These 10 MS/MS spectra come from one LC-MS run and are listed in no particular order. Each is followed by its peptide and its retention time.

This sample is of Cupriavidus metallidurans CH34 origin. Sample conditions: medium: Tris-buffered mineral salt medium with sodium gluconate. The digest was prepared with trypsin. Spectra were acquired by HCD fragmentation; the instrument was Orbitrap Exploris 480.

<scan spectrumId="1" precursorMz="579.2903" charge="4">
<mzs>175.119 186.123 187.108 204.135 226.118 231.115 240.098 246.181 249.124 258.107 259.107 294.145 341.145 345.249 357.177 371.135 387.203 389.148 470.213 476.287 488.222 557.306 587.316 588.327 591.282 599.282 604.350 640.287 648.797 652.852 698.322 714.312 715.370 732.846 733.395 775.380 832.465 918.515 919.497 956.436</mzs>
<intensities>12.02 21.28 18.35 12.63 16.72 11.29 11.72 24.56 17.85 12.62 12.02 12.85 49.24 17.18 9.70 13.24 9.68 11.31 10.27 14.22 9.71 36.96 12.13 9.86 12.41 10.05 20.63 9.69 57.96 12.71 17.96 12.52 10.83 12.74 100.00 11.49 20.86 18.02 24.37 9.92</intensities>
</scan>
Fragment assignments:
m/z 246.181: y2+ +VK
m/z 345.249: y3+ +V
m/z 476.287: y4+ +M
m/z 604.350: y5+ +Q
m/z 733.395: y6+ +E
m/z 832.465: y7+ +V
m/z 919.497: y8+ +S
m/z 599.282: b5+
m/z 714.312: b6+ +D
m/z 956.436: b8+ +KN
m/z 591.282: b11++ +PGA
m/z 648.797: b12++ +D
m/z 698.322: b13++ +V
m/z 587.316: y5-NH3+
m/z 715.370: y6-H2O+
m/z 470.213: b8-NH3++
m/z 640.287: b12-NH3++
m/z 732.846: b14-H2O++
m/z 187.108: VS internal
m/z 226.118: PGA internal
m/z 231.115: MV internal
m/z 240.098: EQ-H2O internal
m/z 258.107: EQ internal
m/z 341.145: PGAD internal
m/z 357.177: VEQ internal
m/z 371.135: EQM-H2O internal
m/z 389.148: EQM internal
Best match: KSGYYDKNPGADVSVEQMVVK [almost certain, 99%]
tR = 63.9 min

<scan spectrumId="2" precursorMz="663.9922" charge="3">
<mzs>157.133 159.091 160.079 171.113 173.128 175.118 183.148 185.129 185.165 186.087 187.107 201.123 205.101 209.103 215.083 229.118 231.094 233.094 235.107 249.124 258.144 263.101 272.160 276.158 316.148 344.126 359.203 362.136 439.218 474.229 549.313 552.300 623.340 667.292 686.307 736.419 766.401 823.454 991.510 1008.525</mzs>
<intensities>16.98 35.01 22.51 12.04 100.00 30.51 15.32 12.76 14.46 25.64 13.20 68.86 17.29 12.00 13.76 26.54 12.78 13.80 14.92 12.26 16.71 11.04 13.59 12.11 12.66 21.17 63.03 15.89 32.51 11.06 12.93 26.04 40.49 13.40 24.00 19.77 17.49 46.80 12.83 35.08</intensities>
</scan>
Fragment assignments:
m/z 276.158: y2+ +EK
m/z 439.218: y3+ +Y
m/z 552.300: y4+ +L
m/z 623.340: y5+ +A
m/z 736.419: y6+ +L
m/z 823.454: y7+ +S
m/z 1008.525: y9+ +GQ
m/z 233.094: b2+ +MT
m/z 362.136: b3+ +E
m/z 258.144: y2-H2O+
m/z 991.510: y9-NH3+
m/z 215.083: b2-H2O+
m/z 344.126: b3-H2O+
m/z 205.101: a2+
m/z 272.160: SLA internal
m/z 474.229: WSSL internal
m/z 159.091: imm. W
Best match: MTEFWSSLGQSLALYEK [almost certain, 99%]
tR = 142.4 min

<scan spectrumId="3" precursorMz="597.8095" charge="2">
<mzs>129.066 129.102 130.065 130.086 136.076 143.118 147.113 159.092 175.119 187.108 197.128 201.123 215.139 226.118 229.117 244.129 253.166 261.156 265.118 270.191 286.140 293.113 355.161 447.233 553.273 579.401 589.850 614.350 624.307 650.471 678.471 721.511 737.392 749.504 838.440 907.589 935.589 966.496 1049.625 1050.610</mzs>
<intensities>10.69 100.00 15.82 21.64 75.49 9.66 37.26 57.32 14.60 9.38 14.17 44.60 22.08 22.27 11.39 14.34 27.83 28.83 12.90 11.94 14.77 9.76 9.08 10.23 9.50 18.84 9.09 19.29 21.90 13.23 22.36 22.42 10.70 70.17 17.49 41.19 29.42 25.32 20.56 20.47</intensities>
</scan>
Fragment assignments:
m/z 175.119: y1+ +R
m/z 553.273: y5+
m/z 624.307: y6+ +A
m/z 737.392: y7+ +I
m/z 838.440: y8+ +T
m/z 966.496: y10+ +GA
m/z 229.117: b2+ +DI
m/z 286.140: b3+ +G
m/z 201.123: a2+
Best match: DIGATIASGSFR [almost certain, 99%]
Likely co-fragmented peptide: LRPIVVAWNK (2+), giving y1+ 147.113, y2+ 261.156, b2+ 270.191, y3+ 447.233, b5+ 579.401, b7+ 749.504, b9+ 1049.625
tR = 71.9 min

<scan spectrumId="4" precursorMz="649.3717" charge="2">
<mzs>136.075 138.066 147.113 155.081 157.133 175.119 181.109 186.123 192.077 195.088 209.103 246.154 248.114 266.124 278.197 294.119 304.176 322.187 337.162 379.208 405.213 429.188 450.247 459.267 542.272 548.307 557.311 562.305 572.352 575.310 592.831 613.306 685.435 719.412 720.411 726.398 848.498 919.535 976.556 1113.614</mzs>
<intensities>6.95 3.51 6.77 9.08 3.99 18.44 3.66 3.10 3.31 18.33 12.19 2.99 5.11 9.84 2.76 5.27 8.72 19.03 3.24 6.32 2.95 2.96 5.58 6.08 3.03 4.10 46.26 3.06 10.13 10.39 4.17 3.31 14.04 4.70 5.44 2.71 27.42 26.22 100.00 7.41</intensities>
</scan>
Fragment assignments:
m/z 175.119: y1+ +R
m/z 246.154: y2+ +A
m/z 459.267: y4+ +NV
m/z 572.352: y5+ +I
m/z 685.435: y6+ +L
m/z 848.498: y7+ +Y
m/z 919.535: y8+ +A
m/z 976.556: y9+ +G
m/z 1113.614: y10+ +H
m/z 557.311: y10++
m/z 592.831: y11++ +A
m/z 322.187: b3+ +LAH
m/z 379.208: b4+ +G
m/z 450.247: b5+ +A
m/z 613.306: b6+ +Y
m/z 726.398: b7+ +L
m/z 304.176: b3-H2O+
m/z 157.133: a2+
m/z 181.109: AH-CO internal
m/z 195.088: HG internal
m/z 209.103: AH internal
m/z 266.124: AHG internal
m/z 337.162: AHGA internal
m/z 405.213: GAYL internal
m/z 429.188: HGAY internal
m/z 136.075: imm. Y
Best match: LAHGAYLINVAR [almost certain, 99%]
tR = 59.3 min

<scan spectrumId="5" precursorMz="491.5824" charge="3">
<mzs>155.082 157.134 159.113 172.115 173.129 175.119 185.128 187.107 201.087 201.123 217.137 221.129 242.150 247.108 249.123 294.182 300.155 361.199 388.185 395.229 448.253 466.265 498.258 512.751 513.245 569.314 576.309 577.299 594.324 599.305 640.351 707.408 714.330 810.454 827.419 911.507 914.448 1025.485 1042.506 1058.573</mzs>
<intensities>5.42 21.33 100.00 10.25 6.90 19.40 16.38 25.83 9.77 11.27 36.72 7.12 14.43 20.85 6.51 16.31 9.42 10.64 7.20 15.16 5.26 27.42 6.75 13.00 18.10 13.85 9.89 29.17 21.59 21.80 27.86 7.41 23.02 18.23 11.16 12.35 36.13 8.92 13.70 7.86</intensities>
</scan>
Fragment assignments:
m/z 175.119: y1+ +R
m/z 361.199: y2+ +W
m/z 498.258: y3+ +H
m/z 599.305: y4+ +T
m/z 300.155: y4++
m/z 714.330: y5+ +D
m/z 827.419: y6+ +I
m/z 914.448: y7+ +S
m/z 1042.506: y8+ +Q
m/z 187.107: b2+ +SV
m/z 1025.485: y8-NH3+
m/z 512.751: y8-H2O++
m/z 513.245: y8-NH3++
m/z 159.113: a2+
m/z 173.129: SI-CO internal
m/z 201.123: SI internal
m/z 242.150: LQ internal
Best match: SVMLQSIDTHWR [almost certain, 99%]
Likely co-fragmented peptide: IAEVFTGIAGSHIR (3+), giving b2+ 185.128, y5+ 569.314, y6+ 640.351, y8+ 810.454, y9+ 911.507, y10+ 1058.573
tR = 77.3 min

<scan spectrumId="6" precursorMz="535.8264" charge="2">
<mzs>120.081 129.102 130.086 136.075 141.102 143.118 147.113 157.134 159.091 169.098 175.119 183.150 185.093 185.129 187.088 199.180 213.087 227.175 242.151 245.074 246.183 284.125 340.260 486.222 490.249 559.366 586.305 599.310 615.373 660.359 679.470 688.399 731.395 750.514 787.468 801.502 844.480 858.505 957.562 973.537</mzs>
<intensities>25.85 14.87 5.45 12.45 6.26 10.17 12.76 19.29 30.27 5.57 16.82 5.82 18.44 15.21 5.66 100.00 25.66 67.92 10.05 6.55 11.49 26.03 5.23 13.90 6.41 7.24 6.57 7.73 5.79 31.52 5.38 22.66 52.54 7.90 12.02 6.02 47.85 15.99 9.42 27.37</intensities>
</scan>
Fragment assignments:
m/z 147.113: y1+ +K
m/z 246.183: y2+ +V
m/z 490.249: y4+ +DE
m/z 660.359: y6+ +GL
m/z 731.395: y7+ +A
m/z 844.480: y8+ +L
m/z 957.562: y9+ +L
m/z 227.175: b2+ +LL
m/z 340.260: b3+ +L
m/z 129.102: y1-H2O+
m/z 130.086: y1-NH3+
m/z 586.305: y5-NH3+
m/z 199.180: a2+
m/z 157.134: LA-CO internal
m/z 185.129: LA internal
m/z 242.151: LAG internal
Best match: LLLAGLDEVK [almost certain, 99%]
tR = 95.0 min

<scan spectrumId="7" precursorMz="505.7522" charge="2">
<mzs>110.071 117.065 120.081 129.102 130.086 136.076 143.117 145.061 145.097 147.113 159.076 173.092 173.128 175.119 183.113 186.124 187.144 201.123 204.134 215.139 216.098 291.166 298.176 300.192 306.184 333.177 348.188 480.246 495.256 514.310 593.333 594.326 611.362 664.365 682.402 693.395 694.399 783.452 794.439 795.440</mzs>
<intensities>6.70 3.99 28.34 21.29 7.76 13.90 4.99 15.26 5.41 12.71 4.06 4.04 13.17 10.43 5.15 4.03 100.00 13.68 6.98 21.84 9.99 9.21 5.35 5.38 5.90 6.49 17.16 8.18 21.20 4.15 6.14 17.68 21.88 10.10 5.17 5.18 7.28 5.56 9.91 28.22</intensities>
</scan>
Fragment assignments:
m/z 147.113: y1+ +K
m/z 333.177: y3+ +GE
m/z 480.246: y4+ +F
m/z 593.333: y5+ +L
m/z 664.365: y6+ +A
m/z 145.061: b2+ +SG
m/z 216.098: b3+ +A
m/z 129.102: y1-H2O+
m/z 130.086: y1-NH3+
m/z 117.065: a2+
m/z 120.081: imm. F
Best match: SGAMALFGEK [almost certain, 98%]
Likely co-fragmented peptide: TLTVVFGSGK (2+), giving y2+ 204.134, b2+ 215.139, y3+ 291.166, y4+ 348.188, y5+ 495.256, y6+ 594.326, y7+ 693.395, y8+ 794.439
tR = 66.2 min

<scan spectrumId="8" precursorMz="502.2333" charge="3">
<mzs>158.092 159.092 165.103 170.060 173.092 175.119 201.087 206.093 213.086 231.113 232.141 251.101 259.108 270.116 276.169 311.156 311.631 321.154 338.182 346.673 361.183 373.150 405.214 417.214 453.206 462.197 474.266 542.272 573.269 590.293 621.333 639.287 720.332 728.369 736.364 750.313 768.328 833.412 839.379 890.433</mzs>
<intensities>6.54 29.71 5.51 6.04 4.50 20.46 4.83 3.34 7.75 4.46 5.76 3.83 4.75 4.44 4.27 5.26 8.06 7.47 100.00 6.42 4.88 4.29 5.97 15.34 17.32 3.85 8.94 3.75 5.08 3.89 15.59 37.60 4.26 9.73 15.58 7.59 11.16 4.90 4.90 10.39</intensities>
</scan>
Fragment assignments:
m/z 175.119: y1+ +R
m/z 338.182: y2+ +Y
m/z 453.206: y3+ +D
m/z 639.287: y4+ +W
m/z 768.328: y5+ +E
m/z 839.379: y6+ +A
m/z 276.169: b2+ +FK
m/z 405.214: b3+ +E
m/z 158.092: y1-NH3+
m/z 321.154: y2-NH3+
m/z 311.631: y4-NH3++
m/z 750.313: y5-H2O+
m/z 720.332: b6-NH3+
m/z 173.092: AE-CO internal
m/z 201.087: AE internal
m/z 462.197: EFNA internal
m/z 159.092: imm. W
Best match: FKEFNAEWDYR [almost certain, 99%]
Likely co-fragmented peptide: LGPDFIEGR (2+), giving y2+ 232.141, y3+ 361.183, y4+ 474.266, y5+ 621.333, y6+ 736.364, y7+ 833.412, y8+ 890.433
tR = 69.7 min

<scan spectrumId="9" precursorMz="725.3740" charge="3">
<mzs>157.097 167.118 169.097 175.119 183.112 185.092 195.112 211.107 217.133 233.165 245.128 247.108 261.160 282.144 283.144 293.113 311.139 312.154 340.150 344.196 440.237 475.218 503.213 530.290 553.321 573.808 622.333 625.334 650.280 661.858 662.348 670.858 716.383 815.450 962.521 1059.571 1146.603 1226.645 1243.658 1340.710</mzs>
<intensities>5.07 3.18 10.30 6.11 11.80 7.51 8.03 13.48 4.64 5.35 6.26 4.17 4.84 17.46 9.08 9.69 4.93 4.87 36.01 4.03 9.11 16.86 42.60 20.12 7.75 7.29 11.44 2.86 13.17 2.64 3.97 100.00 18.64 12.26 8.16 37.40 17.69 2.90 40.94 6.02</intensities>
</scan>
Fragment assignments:
m/z 175.119: y1+ +R
m/z 440.237: y4+ +GHA
m/z 553.321: y5+ +L
m/z 716.383: y6+ +Y
m/z 815.450: y7+ +V
m/z 962.521: y8+ +F
m/z 1059.571: y9+ +P
m/z 530.290: y9++
m/z 1146.603: y10+ +S
m/z 573.808: y10++
m/z 1243.658: y11+ +P
m/z 622.333: y11++
m/z 1340.710: y12+ +P
m/z 670.858: y12++
m/z 211.107: b2+ +(pyro)-QV
m/z 340.150: b3+ +E
m/z 503.213: b4+ +Y
m/z 650.280: b5+ +F
m/z 661.858: y12-H2O++
m/z 662.348: y12-NH3++
m/z 183.112: a2+
m/z 312.154: a3+
m/z 475.218: a4+
m/z 157.097: PS-CO internal
m/z 167.118: PP-CO internal
m/z 169.097: AP internal
m/z 185.092: PS internal
m/z 195.112: PP internal
m/z 217.133: PF-CO internal
m/z 233.165: FL-CO internal
m/z 245.128: PF internal
m/z 261.160: FL internal
m/z 282.144: PPS internal
m/z 283.144: YF-CO internal
m/z 293.113: EY internal
m/z 311.139: YF internal
m/z 344.196: PFV internal
m/z 625.334: PPSPFV internal
Best match: (pyro)-QVEYFLAPPSPFVYLGHAR [almost certain, 99%]
tR = 157.4 min

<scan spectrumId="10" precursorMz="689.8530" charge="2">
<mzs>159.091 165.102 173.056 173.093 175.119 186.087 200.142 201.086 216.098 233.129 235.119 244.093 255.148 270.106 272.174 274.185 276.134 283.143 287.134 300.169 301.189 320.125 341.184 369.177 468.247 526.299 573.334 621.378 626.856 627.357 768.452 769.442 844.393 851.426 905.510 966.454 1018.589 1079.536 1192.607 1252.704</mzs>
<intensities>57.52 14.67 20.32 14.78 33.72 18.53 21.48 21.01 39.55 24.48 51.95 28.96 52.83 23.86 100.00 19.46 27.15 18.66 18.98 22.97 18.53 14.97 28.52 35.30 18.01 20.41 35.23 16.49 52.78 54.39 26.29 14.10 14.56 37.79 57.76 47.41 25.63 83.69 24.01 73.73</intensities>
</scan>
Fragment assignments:
m/z 175.119: y1+ +R
m/z 274.185: y2+ +V
m/z 573.334: y5+ +LGE
m/z 851.426: y7+ +YD
m/z 966.454: y8+ +D
m/z 1079.536: y9+ +L
m/z 1192.607: y10+ +L
m/z 300.169: b2+ +WL
m/z 272.174: a2+
m/z 159.091: imm. W
Best match: WLLDYDLGEVR [almost certain, 99%]
tR = 119.7 min